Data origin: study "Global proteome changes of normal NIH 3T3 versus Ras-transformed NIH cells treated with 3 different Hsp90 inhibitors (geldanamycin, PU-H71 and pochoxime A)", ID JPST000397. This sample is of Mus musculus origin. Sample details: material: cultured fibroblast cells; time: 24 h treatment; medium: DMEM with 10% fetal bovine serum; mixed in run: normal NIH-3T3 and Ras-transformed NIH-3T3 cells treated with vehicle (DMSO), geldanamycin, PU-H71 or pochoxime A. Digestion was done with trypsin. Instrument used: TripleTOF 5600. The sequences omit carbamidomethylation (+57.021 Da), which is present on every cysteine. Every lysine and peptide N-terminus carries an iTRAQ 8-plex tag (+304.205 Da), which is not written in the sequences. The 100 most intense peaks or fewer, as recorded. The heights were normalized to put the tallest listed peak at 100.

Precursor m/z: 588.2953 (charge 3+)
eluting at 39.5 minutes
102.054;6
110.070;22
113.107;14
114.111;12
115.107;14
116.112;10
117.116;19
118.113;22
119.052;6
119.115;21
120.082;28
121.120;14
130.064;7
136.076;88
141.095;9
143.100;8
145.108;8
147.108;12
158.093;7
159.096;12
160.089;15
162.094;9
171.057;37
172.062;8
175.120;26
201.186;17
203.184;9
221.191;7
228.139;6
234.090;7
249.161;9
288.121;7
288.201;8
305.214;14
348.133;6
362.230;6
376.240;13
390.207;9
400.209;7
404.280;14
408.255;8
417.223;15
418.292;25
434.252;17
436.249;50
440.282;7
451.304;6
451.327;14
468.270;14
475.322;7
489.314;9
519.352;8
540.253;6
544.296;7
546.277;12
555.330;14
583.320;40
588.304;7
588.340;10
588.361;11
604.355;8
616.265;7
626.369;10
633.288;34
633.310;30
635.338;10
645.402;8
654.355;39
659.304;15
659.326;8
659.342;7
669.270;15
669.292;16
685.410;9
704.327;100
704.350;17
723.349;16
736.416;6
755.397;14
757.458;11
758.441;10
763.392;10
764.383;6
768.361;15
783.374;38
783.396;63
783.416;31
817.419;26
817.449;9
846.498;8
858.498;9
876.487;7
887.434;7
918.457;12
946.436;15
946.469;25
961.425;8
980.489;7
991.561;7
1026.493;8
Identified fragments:
ion	m/z
imm(E)	102.05
tag reporter	113.11
tag reporter	114.11
tag reporter	115.11
tag reporter	116.11
tag reporter	117.12
tag reporter	118.11
tag reporter	119.12
tag reporter	121.12
imm(Y)	136.08
y(1)-NH3+	158.09
y(1)+	175.12
cleaved tag	305.21
y(7)-H2O++	400.21
a(1)+	408.26
y(3)+	417.22
b(1)+	436.25
a(2)+	555.33
b(2)+	583.32
y(5)-NH3+	616.27
a(3)+	626.37
y(5)+	633.29
b(3)+	654.36
y(6)+	704.33
b(4)+	783.40
y(7)+	817.42
b(5)+	946.47
y(8)+	980.49
Rank 1: MFAEYLASENQR
Est. probability: 99%
Precursor mass error: -1.2 ppm | Intensity explained: 46% | Protein's organism: Mus musculus